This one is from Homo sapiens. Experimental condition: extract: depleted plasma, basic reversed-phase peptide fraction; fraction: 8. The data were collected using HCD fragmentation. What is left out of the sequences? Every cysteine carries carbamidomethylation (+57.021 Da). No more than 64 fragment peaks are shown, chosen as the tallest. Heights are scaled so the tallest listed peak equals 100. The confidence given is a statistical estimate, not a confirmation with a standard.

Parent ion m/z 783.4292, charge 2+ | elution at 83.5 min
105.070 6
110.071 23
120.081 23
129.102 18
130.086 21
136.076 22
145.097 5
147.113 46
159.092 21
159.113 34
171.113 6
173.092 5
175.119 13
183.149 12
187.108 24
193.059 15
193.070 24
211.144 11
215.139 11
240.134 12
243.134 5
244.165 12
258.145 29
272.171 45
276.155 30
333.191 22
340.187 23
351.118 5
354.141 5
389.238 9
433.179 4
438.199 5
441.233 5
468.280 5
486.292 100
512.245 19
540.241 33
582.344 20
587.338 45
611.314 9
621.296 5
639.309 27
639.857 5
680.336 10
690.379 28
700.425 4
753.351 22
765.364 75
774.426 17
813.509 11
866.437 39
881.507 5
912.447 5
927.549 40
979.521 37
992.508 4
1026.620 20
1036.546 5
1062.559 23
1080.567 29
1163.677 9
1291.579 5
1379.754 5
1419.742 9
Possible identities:
1. SVTDHVNLITPLEK	99%
Calculated monoisotopic mass: 1564.8461 Da; Mass error: -1.4 ppm; Bond coverage: 12 of 13; Residues whose order the peaks leave open: S1-V2
Ion assignments: 147.113 (y1), 276.155 (y2), 389.238 (y3), 486.292 (y4), 587.338 (y5), 700.425 (y6), 813.509 (y7), 927.549 (y8), 1026.620 (y9), 1163.677 (y10), 582.344 (y10(2+)), 639.857 (y11(2+)), 1379.754 (y12), 690.379 (y12(2+)), 187.108 (b2), 540.241 (b5), 639.309 (b6), 753.351 (b7), 866.437 (b8), 979.521 (b9), 1080.567 (b10), 1419.742 (b13), 129.102 (y1-H2O), 130.086 (y1-NH3), 258.145 (y2-H2O), 468.280 (y4-H2O), 621.296 (b6-H2O), 1062.559 (b10-H2O), 159.113 (a2), 512.245 (a5), 611.314 (a6), 774.426 (precursor-H2O(2+)), 183.149 (internal PL-CO), 211.144 (internal PL), 215.139 (internal IT), 243.134 (internal LE), 340.187 (internal PLE), 354.141 (internal TDH), 441.233 (internal TPLE), 110.071 (imm(H))